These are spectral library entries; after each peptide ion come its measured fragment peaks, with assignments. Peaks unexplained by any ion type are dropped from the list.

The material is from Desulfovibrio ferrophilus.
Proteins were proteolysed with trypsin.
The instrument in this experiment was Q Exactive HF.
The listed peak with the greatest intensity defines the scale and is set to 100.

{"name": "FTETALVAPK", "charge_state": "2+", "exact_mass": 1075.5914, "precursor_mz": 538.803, "masses": [84.081, 86.097, 102.055, 120.081, 129.102, 147.113, 221.129, 226.154, 231.113, 244.166, 249.123, 315.202, 360.152, 414.273, 598.394, 699.436, 828.477, 929.517], "heights": [6, 18, 5, 100, 8, 11, 42, 7, 16, 41, 16, 23, 8, 8, 10, 14, 18, 7], "ion": ["immonium K-NH3", "immonium L/I", "immonium E", "immonium F", "y1-H2O", "y1", "a2", "y2-H2O", "b2-H2O", "y2", "b2", "y3", "b3-H2O", "y4", "y6", "y7", "y8", "y9"]}
Estimated probability: 0.99

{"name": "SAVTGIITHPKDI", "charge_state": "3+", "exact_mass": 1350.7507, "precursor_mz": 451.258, "masses": [110.072, 131.082, 132.102, 159.076, 240.134, 258.145, 272.160, 472.279, 710.381, 823.467], "heights": [11, 100, 21, 78, 10, 12, 14, 31, 14, 11], "ion": ["immonium H", "a2", "y1", "b2", "b3-H2O", "b3", "internal-AVT", "y4", "y6", "y7"]}
Estimated probability: 0.99

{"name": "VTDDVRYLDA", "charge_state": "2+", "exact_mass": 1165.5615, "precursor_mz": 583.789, "masses": [86.097, 136.076, 173.128, 187.071, 201.123, 205.083, 736.395, 851.416, 966.445, 1067.491], "heights": [72, 18, 100, 15, 64, 32, 36, 24, 44, 29], "ion": ["immonium L/I", "immonium Y", "a2", "y2-H2O", "b2", "y2", "y6", "y7", "y8", "y9"]}
Estimated probability: 0.99